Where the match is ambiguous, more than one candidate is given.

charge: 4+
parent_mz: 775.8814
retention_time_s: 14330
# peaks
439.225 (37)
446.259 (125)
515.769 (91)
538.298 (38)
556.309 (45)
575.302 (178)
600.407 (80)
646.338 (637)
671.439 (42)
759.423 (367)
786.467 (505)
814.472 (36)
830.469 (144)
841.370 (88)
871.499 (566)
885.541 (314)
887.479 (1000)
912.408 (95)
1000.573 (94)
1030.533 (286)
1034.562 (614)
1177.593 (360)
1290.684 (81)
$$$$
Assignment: GLNTAVGDEGGFAPNLASNEDALGAIAEAVEK - 90%
Chemical formula: C132H210N36O50
Theoretical neutral mass: 3099.4997 Da
Precursor mass error: -1.0 ppm
Bond coverage: 7 of 31
Protein: Enolase (eno, Q88MF9)
Residues: 201-232
Protein's organism: Pseudomonas putida
Order taken from the database: G1-V6, G7-A22, G24-A25, A29-K32
Identified fragments:
446.259  y4
575.302  y5
646.338  y6
759.423  y7
887.479  y9
1000.573  y10
556.309  b6
439.225  b5-H2O
538.298  b6-H2O

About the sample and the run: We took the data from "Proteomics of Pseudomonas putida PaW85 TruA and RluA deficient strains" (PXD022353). In terms of species, the sample is from Pseudomonas putida KT2440. Experimental condition: strain: PaW85 (KT2440 isogenic); material: whole cells; genotype: rluA deletion; medium: M9 glucose + casamino acids; time: mid-log phase. Peptides were generated by digestion with trypsin. Instrument used: LTQ Orbitrap XL.